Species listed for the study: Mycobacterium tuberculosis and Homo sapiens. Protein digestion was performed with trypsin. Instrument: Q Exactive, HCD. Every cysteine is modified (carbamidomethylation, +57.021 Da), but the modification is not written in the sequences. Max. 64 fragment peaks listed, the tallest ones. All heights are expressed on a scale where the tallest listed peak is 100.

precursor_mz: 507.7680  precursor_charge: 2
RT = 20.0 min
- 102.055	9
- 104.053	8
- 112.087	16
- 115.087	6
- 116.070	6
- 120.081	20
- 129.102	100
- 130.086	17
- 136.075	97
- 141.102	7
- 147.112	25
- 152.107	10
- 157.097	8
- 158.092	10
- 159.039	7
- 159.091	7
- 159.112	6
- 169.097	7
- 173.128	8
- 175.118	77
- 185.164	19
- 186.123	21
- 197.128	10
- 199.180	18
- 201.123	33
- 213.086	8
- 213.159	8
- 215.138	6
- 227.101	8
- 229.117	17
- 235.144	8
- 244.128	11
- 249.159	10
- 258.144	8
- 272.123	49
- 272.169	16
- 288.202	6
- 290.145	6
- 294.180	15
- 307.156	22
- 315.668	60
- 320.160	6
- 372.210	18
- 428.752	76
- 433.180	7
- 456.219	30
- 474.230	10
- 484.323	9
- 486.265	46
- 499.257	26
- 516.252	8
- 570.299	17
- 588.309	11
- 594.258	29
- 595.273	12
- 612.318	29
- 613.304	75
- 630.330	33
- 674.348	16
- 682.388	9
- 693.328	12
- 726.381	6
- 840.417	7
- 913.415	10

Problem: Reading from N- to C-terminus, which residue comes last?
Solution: Arginine (R)

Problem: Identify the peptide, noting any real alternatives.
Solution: [+43.0058]-DLLPSRDR
Confidence in the match: fairly confident, 85%

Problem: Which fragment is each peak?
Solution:
mz,ion
112.087,Imm-R-NH3
158.092,y1-NH3
159.039,b1
175.118,y1
244.128,a2
272.123,b2
290.145,y2
307.156,y5-NH3^2+
315.668,y5^2+
372.210,y6^2+
428.752,y7^2+
456.219,int PSRD
499.257,p-NH3^2+
516.252,y4-NH3
612.318,y5-H2O
613.304,y5-NH3
630.330,y5
726.381,y6-NH3
840.417,b7

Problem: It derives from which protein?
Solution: Fibrinogen alpha chain (FGA, P02671, Homo sapiens), residues 211 to 218.

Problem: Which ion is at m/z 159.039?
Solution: m/z 159.039: b1, the first residue (D), charge 1+.

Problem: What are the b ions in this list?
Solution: b1, b2 and b7.